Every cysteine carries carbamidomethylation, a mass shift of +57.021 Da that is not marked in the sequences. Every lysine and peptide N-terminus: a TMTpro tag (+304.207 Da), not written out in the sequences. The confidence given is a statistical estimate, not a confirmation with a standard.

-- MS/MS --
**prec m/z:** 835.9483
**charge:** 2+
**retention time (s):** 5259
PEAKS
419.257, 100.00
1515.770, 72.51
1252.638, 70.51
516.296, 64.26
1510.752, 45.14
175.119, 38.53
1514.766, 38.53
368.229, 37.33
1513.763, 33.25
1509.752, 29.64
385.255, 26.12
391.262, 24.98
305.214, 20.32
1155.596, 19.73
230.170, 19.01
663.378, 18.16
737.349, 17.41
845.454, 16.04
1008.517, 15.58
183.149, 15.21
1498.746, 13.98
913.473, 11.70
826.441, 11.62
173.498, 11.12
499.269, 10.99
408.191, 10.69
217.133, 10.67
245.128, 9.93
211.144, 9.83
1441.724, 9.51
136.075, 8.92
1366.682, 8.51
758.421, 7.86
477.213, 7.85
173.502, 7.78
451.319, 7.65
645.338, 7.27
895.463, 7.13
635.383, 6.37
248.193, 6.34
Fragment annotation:
- 175.119: y(1)
- 385.255: y(3)
- 516.296: y(4)
- 645.338: y(5)
- 758.421: y(6)
- 845.454: y(7)
- 1008.517: y(8)
- 1252.638: y(10)
- 419.257: b(1)
- 663.378: b(3)
- 826.441: b(4)
- 913.473: b(5)
- 1155.596: b(7)
- 368.229: y(3)-17
- 499.269: y(4)-17
- 895.463: b(5)-18
- 391.262: a(1)
- 635.383: a(3)
- 183.149: internal PI-28
- 211.144: internal PI
- 217.133: internal PF-28
- 245.128: internal PF
- 408.191: internal PFY
- 737.349: internal PFYSLE
- 136.075: immonium Y
- 305.214: tag ion
Suggested sequence: NPFYSLEMPIR [0.99]
Modifications: only the fixed ones | Chemical formula: C71[13C]7H120N16[15N]2O20S | Calculated mass: 1669.8823 Da | Precursor mass error: -0.1 ppm | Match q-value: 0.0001 | Protein's organism: Rattus norvegicus | Stretches of unproven order: P2-F3, P9-I10

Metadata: Sampled organism(s): Rattus norvegicus. Sample conditions: material: whole brain. Enzyme used for proteolysis: trypsin. The instrument in this experiment was Orbitrap Fusion; ions were fragmented by HCD.